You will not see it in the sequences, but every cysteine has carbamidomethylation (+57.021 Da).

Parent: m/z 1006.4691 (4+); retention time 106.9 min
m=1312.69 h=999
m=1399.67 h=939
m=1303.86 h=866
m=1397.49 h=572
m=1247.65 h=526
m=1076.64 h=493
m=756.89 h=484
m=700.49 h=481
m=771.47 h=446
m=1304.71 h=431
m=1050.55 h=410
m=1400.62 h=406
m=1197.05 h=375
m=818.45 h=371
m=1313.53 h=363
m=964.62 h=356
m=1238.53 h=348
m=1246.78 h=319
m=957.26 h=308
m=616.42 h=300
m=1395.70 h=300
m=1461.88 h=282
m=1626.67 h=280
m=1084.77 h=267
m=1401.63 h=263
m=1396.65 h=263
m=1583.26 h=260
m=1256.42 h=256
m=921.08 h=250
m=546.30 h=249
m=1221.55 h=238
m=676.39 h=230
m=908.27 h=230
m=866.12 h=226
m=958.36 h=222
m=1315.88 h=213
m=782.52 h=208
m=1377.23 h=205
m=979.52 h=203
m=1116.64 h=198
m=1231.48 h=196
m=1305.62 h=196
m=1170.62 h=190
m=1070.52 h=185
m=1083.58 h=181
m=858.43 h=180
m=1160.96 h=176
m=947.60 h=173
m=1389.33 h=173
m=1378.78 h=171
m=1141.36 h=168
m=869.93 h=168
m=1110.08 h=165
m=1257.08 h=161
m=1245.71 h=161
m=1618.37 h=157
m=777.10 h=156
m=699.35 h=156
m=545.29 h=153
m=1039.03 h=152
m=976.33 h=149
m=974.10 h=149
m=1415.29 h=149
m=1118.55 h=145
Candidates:
1. LHDNQNGW[+31.9898]SGDSAPVELILSDETLPAPEFSPEPESGR (confidence 30%)
Precursor neutral mass: 4021.847 Da
Annotated peaks:
m=1312.69 h=999 [b24^2]
m=1399.67 h=939 [y13]
m=1303.86 h=866 [none]
m=1397.49 h=572 [none]
m=1247.65 h=526 [none]
m=1076.64 h=493 [none]
m=756.89 h=484 [none]
m=700.49 h=481 [y13^2]
m=771.47 h=446 [y7]
m=1304.71 h=431 [none]
m=1050.55 h=410 [none]
m=1400.62 h=406 [y13 iso1]
m=1197.05 h=375 [none]
m=818.45 h=371 [none]
m=1313.53 h=363 [none]
m=964.62 h=356 [none]
m=1238.53 h=348 [b11-H2O]
m=1246.78 h=319 [none]
m=957.26 h=308 [none]
m=616.42 h=300 [y11^2]
m=1395.70 h=300 [none]
m=1461.88 h=282 [none]
m=1626.67 h=280 [none]
m=1084.77 h=267 [none]
m=1401.63 h=263 [none]
m=1396.65 h=263 [none]
m=1583.26 h=260 [b29^2]
m=1256.42 h=256 [b23^2 or b11]
m=921.08 h=250 [none]
m=546.30 h=249 [none]
m=1221.55 h=238 [none]
m=676.39 h=230 [none]
m=908.27 h=230 [none]
m=866.12 h=226 [none]
m=958.36 h=222 [none]
m=1315.88 h=213 [none]
m=782.52 h=208 [none]
m=1377.23 h=205 [none]
m=979.52 h=203 [b8-H2O]
m=1116.64 h=198 [y10-H2O]
m=1231.48 h=196 [y11]
m=1305.62 h=196 [none]
m=1170.62 h=190 [none]
m=1070.52 h=185 [none]
m=1083.58 h=181 [b20^2]
m=858.43 h=180 [y8]
m=1160.96 h=176 [none]
m=947.60 h=173 [none]
m=1389.33 h=173 [none]
m=1378.78 h=171 [none]
m=1141.36 h=168 [b21^2 or b10]
m=869.93 h=168 [none]
m=1110.08 h=165 [none]
m=1257.08 h=161 [y23^2]
m=1245.71 h=161 [none]
m=1618.37 h=157 [none]
m=777.10 h=156 [none]
m=699.35 h=156 [none]
m=545.29 h=153 [y5]
m=1039.03 h=152 [none]
m=976.33 h=149 [none]
m=974.10 h=149 [none]
m=1415.29 h=149 [none]
m=1118.55 h=145 [none]

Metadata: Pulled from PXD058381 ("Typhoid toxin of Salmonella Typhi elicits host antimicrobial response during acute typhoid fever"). The specimen is from Homo sapiens. Digestion protease: trypsin. Peptides were fragmented with CID and the spectra were recorded on LTQ Orbitrap Elite. Fragments were measured at unit resolution, so match them within 0.5 m/z.